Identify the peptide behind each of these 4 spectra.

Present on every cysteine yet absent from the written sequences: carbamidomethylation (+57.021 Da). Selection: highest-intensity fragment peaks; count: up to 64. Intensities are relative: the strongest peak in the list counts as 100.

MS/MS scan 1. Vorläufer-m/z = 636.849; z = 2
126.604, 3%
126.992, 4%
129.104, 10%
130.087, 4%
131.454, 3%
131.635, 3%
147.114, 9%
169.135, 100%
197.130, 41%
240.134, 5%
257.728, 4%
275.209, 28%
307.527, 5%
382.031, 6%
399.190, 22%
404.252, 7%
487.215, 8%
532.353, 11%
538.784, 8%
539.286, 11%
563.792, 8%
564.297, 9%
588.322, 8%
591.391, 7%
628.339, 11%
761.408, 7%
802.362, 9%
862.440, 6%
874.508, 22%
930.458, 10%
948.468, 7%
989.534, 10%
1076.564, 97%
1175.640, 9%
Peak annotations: y1 +K (147.114), y2 +K (275.209), y3 +E (404.252), y4 +K (532.353), y7 +IND (874.508), y8 +D (989.534), y9 +S (1076.564), y9++ (538.784), y10 +V (1175.640), y10++ (588.322), b2 +PV (197.130), b4 +SD (399.190), b10++ (563.792), y1-H2O (129.104), y1-NH3 (130.087), a2 (169.135), prec-NH3++ (628.339), NDKE internal (487.215), y9++ isotope (539.286), b10++ isotope (564.297)
Likeliest peptide: PVSDINDKEKK (confidence 99%)
Source protein: Amidophosphoribosyltransferase (PPAT, Q06203)
Organism: Homo sapiens

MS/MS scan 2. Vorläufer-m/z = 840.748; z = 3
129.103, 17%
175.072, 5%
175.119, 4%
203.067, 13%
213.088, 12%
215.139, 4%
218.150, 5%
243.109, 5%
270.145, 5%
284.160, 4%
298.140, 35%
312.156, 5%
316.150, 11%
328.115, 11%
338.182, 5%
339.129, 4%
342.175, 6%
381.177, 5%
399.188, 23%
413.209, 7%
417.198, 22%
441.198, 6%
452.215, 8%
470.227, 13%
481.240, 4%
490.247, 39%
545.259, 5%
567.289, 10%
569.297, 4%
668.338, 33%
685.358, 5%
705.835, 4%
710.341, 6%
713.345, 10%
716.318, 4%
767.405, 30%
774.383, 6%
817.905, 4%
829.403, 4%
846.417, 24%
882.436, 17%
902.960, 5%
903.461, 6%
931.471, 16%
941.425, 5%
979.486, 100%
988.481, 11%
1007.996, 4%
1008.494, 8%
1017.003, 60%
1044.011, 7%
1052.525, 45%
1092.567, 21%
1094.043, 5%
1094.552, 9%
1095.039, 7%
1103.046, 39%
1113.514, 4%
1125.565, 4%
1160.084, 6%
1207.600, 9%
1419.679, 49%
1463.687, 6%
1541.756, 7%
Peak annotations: y1 +R (175.119), y2 +Y (338.182), y4 +TQ (567.289), y5 +T (668.338), y6 +V (767.405), y7 +D (882.436), y8 +P (979.486), y8++ (490.247), y9 +L (1092.567), y10 +D (1207.600), y12 +PD (1419.679), y12++ (710.341), y13++ +K (774.383), y14++ +S (817.905), y15++ +G (846.417), y16++ +I (902.960), y17++ +G (931.471), y18++ +N (988.481), y19++ +G (1017.003), y20++ +A (1052.525), y21++ +T (1103.046), b2 +DS (203.067), b3 +L (316.150), b4 +T (417.198), b6 +AG (545.259), b8 +NG (716.318), b9 +I (829.403), b16 (1541.756), y8-H2O++ (481.240), y19-H2O++ (1007.996), y19-NH3++ (1008.494), y20-NH3++ (1044.011), y21-H2O++ (1094.043), b3-H2O (298.140), b4-H2O (399.188), b5-H2O (470.227), b15-H2O++ (705.835), a2 (175.072), PD internal (213.088), LT internal (215.139), AGN internal (243.109), PDV internal (312.156), PDD internal (328.115), GNGI internal (342.175), PDDL internal (441.198), y16++ isotope (903.461), y21-H2O++ isotope (1094.552)
Likeliest peptide: DSLTAGNGIGSKPDDLPDVTTQYR (confidence 99%)
Source protein: Phospholipase B1, membrane-associated (PLB1, Q6P1J6)
Organism: Homo sapiens

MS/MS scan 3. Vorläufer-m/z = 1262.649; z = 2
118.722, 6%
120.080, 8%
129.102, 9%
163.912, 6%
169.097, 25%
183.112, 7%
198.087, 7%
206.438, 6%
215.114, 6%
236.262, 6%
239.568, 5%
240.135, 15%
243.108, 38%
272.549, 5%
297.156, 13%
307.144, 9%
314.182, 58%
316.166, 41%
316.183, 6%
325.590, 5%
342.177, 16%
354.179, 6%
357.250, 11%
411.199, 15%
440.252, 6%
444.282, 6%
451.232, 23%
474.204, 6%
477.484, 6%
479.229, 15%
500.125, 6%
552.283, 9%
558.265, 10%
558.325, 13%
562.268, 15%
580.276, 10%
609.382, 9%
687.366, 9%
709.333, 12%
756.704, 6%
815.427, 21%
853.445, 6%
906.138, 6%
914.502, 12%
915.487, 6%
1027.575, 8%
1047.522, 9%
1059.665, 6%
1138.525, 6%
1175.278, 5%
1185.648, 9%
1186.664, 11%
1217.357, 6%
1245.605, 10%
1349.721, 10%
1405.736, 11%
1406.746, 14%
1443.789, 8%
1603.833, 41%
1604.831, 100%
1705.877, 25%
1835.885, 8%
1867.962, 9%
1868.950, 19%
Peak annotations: y3 +PIK (357.250), y4 +S (444.282), y6 +GG (558.325), y7 +E (687.366), y8 +Q (815.427), y9 +V (914.502), y10 +L (1027.575), y12 +GT (1185.648), y14 +GY (1405.736), y16 +PT (1603.833), b4 (243.108), b5 +V (342.177), y1-H2O (129.102), a4 (215.114), a5 (314.182), PAF internal (316.166), PAFY internal (479.229), PAFYT internal (580.276), immonium F (120.080), y14 isotope (1406.746)
Likeliest peptide: GGAGVPAFYTPTGYGTLVQEGGSPIK (confidence 90%)
Source protein: Succinyl-CoA:3-ketoacid coenzyme A transferase 1, mitochondrial (OXCT1, P55809)
Organism: Homo sapiens

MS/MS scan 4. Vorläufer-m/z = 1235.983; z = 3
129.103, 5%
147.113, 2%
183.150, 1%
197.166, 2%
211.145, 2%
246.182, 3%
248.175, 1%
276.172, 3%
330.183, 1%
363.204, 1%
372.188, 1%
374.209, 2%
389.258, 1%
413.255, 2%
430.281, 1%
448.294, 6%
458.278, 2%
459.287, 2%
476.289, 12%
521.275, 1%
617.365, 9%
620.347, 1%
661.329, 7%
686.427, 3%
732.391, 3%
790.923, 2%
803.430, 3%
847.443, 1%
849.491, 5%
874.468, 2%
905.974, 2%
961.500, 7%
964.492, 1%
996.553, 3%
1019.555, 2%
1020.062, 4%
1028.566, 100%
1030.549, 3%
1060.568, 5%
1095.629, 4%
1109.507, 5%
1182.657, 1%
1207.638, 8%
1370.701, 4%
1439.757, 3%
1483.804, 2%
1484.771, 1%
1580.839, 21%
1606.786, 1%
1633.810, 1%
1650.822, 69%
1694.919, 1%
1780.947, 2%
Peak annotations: y1 +K (147.113), y2 +V (246.182), y6 (617.365), y7 +D (732.391), y8 +A (803.430), y9 +A (874.468), y10 +S (961.500), y11 +V (1060.568), y12 +F (1207.638), y13 +Y (1370.701), y15 +PL (1580.839), y15++ (790.923), y17 +SL (1780.947), y19++ +KF (1028.566), b14 (1650.822), y1-H2O (129.103), y19-H2O++ (1019.555), LP-CO internal (183.150), LP internal (211.145), KF-CO internal (248.175), KF internal (276.172), KSF internal (363.204), GTNV internal (372.188), PLY internal (374.209), KFSL internal (476.289), PLYF internal (521.275), PLYFV internal (620.347), y19-H2O++ isotope (1020.062)
Likeliest peptide: [Acetyl]-DDINVTQKSFNFAKKFSLPLYFVSAADGTNVVK (confidence 98%)

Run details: The specimen is from Homo sapiens. Ion dissociation was performed by HCD.